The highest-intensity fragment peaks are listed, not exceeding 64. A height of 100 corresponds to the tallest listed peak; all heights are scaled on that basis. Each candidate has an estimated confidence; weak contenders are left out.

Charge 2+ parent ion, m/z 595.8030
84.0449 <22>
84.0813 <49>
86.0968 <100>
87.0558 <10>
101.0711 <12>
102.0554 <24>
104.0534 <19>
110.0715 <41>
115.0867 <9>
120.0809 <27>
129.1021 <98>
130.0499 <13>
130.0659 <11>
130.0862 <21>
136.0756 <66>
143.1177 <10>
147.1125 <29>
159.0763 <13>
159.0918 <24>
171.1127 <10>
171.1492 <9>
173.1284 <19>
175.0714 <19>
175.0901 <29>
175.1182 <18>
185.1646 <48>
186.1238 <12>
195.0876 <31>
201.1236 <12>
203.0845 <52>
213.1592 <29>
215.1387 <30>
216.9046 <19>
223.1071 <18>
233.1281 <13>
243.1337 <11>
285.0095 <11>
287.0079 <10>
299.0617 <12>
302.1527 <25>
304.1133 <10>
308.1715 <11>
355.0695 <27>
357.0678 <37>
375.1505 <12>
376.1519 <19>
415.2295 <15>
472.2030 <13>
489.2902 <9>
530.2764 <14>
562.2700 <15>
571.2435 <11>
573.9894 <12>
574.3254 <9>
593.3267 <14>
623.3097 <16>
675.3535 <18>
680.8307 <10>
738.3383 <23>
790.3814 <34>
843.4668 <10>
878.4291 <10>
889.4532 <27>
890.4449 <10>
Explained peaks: y1 +R at 175.1182, y4 +YHS at 562.2700, y5 +I at 675.3535, y6 +D at 790.3814, y7 +V at 889.4532, y9^2 +AV at 530.2764, b2 +MA at 203.0845, b3 +V at 302.1527, a2 at 175.0901, imm L/I at 86.0968, imm M at 104.0534, imm H at 110.0715, imm Y at 136.0756
Hits:
  MAVVDIYHSR [confident, 99%]
Calculated monoisotopic mass: 1189.5914 Da
Precursor mass error: +0.1 ppm
Intensity explained: 32%
Bond coverage: 7 of 9
Species: Mus musculus
Observed mass: 1189.591 Da
Order not fixed by the main ion series: Y7-S9
Apparently also in the isolation window: TSDAPYDSADDWSEHISSSGKK [z=4] - y1 at 147.1125, b3 at 304.1133, b4 at 375.1505, b5 at 472.2030, y6 at 593.3267, y8 at 843.4668

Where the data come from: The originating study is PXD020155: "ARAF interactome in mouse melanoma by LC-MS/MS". The sample comes from Mus musculus. Conditions of this sample: strain: NRAS-mutated mouse melanoma cells; material: cultured melanoma cells; medium: HAM F-12 with 10% fetal bovine serum; extract: anti-ARAF immunoprecipitation, on-bead tryptic digest. Proteins were proteolysed with trypsin. How were the spectra acquired? On Q Exactive HF-X, using HCD.